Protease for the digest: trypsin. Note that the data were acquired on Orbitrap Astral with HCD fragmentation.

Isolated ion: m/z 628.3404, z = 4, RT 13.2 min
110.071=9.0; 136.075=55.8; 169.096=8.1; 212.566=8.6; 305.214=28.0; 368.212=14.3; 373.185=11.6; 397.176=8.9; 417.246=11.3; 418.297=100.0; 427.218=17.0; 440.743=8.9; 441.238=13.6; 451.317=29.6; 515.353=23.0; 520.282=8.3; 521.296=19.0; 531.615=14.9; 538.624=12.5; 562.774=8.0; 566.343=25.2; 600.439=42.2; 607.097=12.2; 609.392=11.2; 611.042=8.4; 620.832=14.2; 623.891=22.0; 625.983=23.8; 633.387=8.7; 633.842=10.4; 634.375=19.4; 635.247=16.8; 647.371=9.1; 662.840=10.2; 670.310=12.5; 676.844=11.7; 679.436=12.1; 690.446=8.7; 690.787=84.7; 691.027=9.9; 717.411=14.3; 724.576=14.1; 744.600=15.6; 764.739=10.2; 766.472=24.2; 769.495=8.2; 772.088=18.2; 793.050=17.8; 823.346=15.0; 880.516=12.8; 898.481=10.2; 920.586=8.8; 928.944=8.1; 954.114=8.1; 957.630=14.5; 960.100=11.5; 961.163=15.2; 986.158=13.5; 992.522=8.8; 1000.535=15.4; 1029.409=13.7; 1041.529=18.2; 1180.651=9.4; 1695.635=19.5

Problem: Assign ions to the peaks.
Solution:
y1 +K[+304.2071]: 451.317
y2 +D: 566.343
y3 +I: 679.436
y4 +S: 766.472
y8(2+): 620.832
b2 +[+304.2071]-TD: 521.296
b3 +I: 634.375
b5 +TY: 898.481
b4-18: 717.411
internal PAGF: 373.185
internal PAGFM[+15.9949]D: 635.247
imm Y: 136.075
cleaved tag: 305.214

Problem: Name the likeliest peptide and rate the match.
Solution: [+304.2071]-TDITYPAGFM[+15.9949]DVISIDK[+304.2071]
ID confidence: confident, 99%